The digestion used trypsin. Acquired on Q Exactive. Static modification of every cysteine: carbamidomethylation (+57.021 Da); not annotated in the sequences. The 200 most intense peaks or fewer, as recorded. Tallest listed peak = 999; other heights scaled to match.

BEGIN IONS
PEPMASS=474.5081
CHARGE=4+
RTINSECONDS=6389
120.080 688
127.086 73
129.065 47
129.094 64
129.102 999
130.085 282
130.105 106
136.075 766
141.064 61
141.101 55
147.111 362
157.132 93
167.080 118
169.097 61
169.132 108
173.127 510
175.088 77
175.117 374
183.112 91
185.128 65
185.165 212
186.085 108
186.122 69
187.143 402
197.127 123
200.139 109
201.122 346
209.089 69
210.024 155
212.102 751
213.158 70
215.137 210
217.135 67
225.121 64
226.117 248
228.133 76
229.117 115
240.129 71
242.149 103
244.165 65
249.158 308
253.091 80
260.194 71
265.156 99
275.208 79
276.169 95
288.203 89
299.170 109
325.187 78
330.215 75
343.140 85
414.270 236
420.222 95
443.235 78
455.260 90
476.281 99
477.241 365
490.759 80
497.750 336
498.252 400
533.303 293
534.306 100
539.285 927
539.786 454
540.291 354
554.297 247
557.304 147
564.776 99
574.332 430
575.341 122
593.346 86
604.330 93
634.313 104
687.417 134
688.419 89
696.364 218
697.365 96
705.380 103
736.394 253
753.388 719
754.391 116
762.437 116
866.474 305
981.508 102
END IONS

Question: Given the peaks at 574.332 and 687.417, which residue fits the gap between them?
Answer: Subtraction gives 113.085, which matches the residue mass of leucine or isoleucine (L/I) (113.084).

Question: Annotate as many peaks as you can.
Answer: 147.11 -> y1 +K | 275.21 -> y2 +K | 476.28 -> y4 +SN | 533.30 -> y5 +G | 696.36 -> y6 +Y | 753.39 -> y7 +G | 866.47 -> y8 +I | 490.76 -> y9^2 +N | 539.29 -> y10^2 +P | 276.17 -> b2 +FK | 574.33 -> b5 +GQI | 687.42 -> b6 +L | 129.10 -> y1-18 | 130.09 -> y1-17 | 443.24 -> b4-18 | 557.30 -> b5-17 | 299.17 -> int(GQI) | 325.19 -> int(PNI) | 343.14 -> int(MPN) | 120.08 -> imm F | 136.08 -> imm Y | 130.11 -> y1-18 13C | 534.31 -> y5 13C | 539.79 -> y10^2 13C | 540.29 -> y10^2 13C2 | 688.42 -> b6 13C | 697.37 -> y6 13C | 754.39 -> y7 13C

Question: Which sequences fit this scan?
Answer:
  FKGQILMPNIGYGSNKK 0.99

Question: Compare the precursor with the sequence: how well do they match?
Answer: The computed m/z is 474.5106; the error is therefore -5.4 ppm.

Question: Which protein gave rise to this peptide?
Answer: Large ribosomal subunit protein eL32 (RPL32, P62910, Homo sapiens), residues 49 to 65; number of other genes with the same peptide: 1.

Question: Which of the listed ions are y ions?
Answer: y1, y2, y4, y5, y6, y7, y8, y9 and y10.

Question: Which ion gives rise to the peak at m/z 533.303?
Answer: You are looking at y5 at m/z 533.303, which corresponds to the last 5 residues (GSNKK), charge 1+.